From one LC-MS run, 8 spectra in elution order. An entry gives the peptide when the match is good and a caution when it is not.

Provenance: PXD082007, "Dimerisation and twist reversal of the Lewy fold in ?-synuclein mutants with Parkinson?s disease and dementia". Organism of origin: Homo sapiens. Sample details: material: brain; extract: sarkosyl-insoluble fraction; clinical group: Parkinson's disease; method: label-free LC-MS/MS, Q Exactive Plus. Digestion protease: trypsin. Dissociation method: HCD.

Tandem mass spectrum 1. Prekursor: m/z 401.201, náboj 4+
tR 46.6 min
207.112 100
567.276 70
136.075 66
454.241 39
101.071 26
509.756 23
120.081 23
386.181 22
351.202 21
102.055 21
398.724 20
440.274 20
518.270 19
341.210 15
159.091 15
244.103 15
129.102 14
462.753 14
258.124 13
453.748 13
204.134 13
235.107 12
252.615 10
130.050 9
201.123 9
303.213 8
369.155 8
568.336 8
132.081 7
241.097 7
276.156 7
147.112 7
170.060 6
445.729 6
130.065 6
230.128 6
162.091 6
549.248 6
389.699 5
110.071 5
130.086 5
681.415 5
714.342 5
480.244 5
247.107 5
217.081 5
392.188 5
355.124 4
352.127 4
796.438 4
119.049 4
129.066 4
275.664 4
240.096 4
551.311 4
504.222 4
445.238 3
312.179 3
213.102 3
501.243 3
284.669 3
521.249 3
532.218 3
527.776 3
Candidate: WAQYEQDLQHRK
ID confidence: 0.99
Alternatives: none
Modified residues: none; Elemental formula: C71H104N22O21; Monoisotopic mass: 1600.7746 Da; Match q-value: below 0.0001
Matched peaks:
immonium Q 101.071
immonium E 102.055
immonium H 110.071
y1-H2O 129.102
y1-NH3 130.086
immonium Y 136.075
y1 147.112
immonium W 159.091
a2 230.128
b2 258.124
y4-NH3^2 276.156
y4^2 284.669
y2 303.213
y5^2 341.210
b3-NH3 369.155
b3 386.181
y6^2 398.724
y3 440.274
y7-H2O^2 453.748
y7-NH3^2 454.241
y7^2 462.753
y8-H2O^2 518.270
a4 521.249
b4-NH3 532.218
b4 549.248
y4-NH3 551.311
y4 568.336
y5 681.415
y6 796.438
Likely co-fragmented peptide: SFSEFGK (2+), giving y2 204.134, b2 235.107, y3 351.202, y4 480.244, y5 567.276, y6 714.342

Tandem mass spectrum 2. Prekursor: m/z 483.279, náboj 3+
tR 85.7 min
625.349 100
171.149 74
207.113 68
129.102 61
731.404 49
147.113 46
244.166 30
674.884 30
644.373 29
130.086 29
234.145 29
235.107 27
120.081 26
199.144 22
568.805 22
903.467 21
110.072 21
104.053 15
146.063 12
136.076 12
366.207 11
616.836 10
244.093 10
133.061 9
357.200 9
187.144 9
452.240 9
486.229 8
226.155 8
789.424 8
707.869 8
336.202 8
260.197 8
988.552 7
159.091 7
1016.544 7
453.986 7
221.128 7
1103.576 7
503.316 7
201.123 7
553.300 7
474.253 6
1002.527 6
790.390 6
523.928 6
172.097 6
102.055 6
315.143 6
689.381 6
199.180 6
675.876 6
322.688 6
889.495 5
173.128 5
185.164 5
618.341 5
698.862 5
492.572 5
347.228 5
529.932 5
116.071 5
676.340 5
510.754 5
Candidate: VVILRYNENLSK
ID confidence: 0.99
Alternatives: none
Modified residues: none; Elemental formula: C65H110N18O19; Monoisotopic mass: 1446.8195 Da; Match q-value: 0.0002
Matched peaks:
immonium E 102.055
y1-H2O 129.102
y1-NH3 130.086
immonium Y 136.076
y1 147.113
a2 171.149
b2 199.144
y2 234.145
y3 347.228
y9^2 568.805
y10-NH3^2 616.836
y10^2 625.349
y11^2 674.884

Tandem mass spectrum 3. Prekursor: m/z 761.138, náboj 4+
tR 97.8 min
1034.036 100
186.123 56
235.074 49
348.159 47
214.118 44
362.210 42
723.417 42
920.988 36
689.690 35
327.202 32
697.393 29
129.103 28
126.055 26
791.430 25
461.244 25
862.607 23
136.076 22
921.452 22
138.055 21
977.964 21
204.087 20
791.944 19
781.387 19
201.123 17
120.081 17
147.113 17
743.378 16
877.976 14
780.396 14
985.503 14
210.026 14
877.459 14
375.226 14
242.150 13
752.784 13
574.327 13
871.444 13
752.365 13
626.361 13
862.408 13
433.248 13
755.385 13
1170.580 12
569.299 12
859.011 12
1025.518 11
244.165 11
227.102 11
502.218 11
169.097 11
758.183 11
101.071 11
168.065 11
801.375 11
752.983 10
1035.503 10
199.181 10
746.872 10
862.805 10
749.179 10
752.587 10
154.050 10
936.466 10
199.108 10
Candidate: SM(+15.99)IILQDSAPESGDAPRPPPAATPPERPK
ID confidence: 0.90
Alternatives: none
Modified residues: oxidation on M2; Elemental formula: C131H213N37O44S; Monoisotopic mass: 3040.5288 Da; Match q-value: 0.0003
Matched peaks:
immonium Q 101.071
y1-H2O 129.103
y1 147.113
b2 235.074
y2 244.165
b3 348.159
y6^2 362.210
a4 433.248
b4 461.244
b5 574.327
y5 626.361
y20^3 689.690
y6 723.417
y17^2 877.459
y18^2 920.988
y19^2 985.503
y20-NH3^2 1025.518
y20^2 1034.036
y23^2 1170.580

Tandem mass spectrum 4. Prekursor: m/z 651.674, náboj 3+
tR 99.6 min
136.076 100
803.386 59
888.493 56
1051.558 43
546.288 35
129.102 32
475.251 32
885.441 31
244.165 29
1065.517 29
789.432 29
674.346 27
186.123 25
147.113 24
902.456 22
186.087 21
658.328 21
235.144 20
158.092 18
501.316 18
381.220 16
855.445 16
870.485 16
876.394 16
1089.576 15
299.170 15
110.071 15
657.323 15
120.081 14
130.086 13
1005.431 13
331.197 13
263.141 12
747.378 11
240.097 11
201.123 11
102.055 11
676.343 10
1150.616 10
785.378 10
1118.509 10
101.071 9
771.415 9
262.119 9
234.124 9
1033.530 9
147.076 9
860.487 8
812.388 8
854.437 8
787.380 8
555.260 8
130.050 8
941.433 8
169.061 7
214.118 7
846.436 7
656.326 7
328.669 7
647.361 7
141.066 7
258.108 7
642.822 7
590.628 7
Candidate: EYVRQLVYVEQAGSSPK
ID confidence: 0.99
Alternatives: none
Modified residues: none; Elemental formula: C87H137N23O28; Monoisotopic mass: 1952.0003 Da; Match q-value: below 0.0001
Matched peaks:
immonium Q 101.071
a1 102.055
y1-H2O 129.102
y1-NH3 130.086
immonium Y 136.076
y1 147.113
internal YV-CO 235.144
internal EQ-H2O 240.097
y2 244.165
internal EQ 258.108
internal YV 263.141
y7-H2O^2 328.669
y3 331.197
y5 475.251
y6 546.288
y7-NH3 657.323
b5-H2O 658.328
y7 674.346
b5 676.343
b6-H2O 771.415
y8-H2O 785.378
b6 789.432
y8 803.386
b7-H2O 870.485
b7 888.493
y9 902.456
b8 1051.558
y10 1065.517
b9 1150.616

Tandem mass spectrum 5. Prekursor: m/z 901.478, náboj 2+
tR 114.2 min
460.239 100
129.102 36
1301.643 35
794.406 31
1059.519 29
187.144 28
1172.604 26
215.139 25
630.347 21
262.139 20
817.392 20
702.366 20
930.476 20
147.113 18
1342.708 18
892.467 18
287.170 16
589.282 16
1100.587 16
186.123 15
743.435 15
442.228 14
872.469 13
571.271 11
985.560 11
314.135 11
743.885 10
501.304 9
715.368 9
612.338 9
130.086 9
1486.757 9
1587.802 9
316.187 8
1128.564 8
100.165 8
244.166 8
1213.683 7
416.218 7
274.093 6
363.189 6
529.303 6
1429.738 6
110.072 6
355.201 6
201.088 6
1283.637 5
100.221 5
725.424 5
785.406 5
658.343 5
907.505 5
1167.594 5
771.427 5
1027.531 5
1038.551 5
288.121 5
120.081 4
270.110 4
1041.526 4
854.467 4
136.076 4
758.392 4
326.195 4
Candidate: TLTGKEIEIDIEPTDK
ID confidence: 0.99
Alternatives: none
Modified residues: none; Elemental formula: C78H132N18O30; Monoisotopic mass: 1800.9357 Da; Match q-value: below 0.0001
Matched peaks:
y1-H2O 129.102
y1-NH3 130.086
y1 147.113
internal GK 186.123
a2 187.144
b2 215.139
y2 262.139
internal TGK 287.170
internal PTD 314.135
b3 316.187
b4-H2O 355.201
y3 363.189
y4-H2O 442.228
y4 460.239
b5 501.304
y5-H2O 571.271
y5 589.282
b6-H2O 612.338
b6 630.347
y6 702.366
y12^2 715.368
b7-H2O 725.424
b7 743.435
y13^2 743.885
y14-H2O^2 785.406
y14^2 794.406
y7 817.392
b8-H2O 854.467
b8 872.469
prec-H2O^2 892.467
y8 930.476
b9 985.560
y9 1059.519
b10 1100.587
y10 1172.604
y11-H2O 1283.637
y11 1301.643
b12 1342.708
y12 1429.738
y13 1486.757
y14 1587.802

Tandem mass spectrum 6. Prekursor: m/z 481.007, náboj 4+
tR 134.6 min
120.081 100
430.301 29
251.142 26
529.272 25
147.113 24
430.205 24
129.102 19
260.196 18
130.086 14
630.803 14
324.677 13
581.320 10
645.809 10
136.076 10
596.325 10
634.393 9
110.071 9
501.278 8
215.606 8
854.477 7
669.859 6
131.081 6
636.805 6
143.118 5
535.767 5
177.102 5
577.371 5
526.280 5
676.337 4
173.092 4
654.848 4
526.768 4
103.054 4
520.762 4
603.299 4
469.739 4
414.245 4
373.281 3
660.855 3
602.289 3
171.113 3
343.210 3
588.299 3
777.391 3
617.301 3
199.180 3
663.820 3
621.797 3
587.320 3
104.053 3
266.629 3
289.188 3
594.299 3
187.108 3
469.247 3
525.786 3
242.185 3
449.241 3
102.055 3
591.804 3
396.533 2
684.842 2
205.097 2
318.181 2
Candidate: no reliable match

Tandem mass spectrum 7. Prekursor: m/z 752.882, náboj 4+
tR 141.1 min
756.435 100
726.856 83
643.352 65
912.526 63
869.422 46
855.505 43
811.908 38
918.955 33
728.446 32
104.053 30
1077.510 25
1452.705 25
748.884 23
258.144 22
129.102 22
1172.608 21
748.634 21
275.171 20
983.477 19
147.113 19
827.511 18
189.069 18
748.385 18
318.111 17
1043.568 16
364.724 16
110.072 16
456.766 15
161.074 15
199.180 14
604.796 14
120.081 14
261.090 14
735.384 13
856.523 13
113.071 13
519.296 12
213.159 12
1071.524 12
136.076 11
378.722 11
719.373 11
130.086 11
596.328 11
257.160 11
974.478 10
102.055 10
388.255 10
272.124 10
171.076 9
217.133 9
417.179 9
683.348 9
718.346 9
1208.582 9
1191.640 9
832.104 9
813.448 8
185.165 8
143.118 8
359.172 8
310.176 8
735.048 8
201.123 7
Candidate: VRSGVSGIVGMEVDGLPFHNTHAEMIQK
ID confidence: 0.99
Alternatives: none
Modified residues: none; Elemental formula: C130H210N38O40S2; Monoisotopic mass: 3007.5008 Da; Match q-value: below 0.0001
Matched peaks:
immonium E 102.055
immonium M 104.053
immonium H 110.072
b2-NH3^2 120.081
y1-H2O 129.102
y1-NH3 130.086
y1 147.113
internal GM-CO 161.074
internal IV-CO 185.165
internal GM 189.069
internal IV 213.159
y2-H2O 257.160
y2-NH3 258.144
internal ME 261.090
internal VDG 272.124
y2 275.171
internal GME 318.111
b8^2 378.722
y3 388.255
internal VGME 417.179
b10^2 456.766
y4 519.296
y10^2 604.796
b7 643.352
y12-NH3^2 718.346
y6 719.373
y12^2 726.856
a8 728.446
prec-H2O^4 748.385
prec-H2O^4 isotope 748.634
prec-H2O^4 2nd isotope 748.884
b8 756.435
y14^2 811.908
a9 827.511
b9 855.505
y15^2 869.422
b10 912.526
y16^2 918.955
y17-H2O^2 974.478
y17^2 983.477
b11 1043.568
y9 1071.524
y19^2 1077.510
b12 1172.608
y10 1208.582
y12 1452.705

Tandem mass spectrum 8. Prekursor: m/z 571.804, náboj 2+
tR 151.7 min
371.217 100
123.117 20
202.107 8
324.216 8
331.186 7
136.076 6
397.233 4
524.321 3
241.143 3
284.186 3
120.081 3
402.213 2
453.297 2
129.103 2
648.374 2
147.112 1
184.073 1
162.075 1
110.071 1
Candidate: unassigned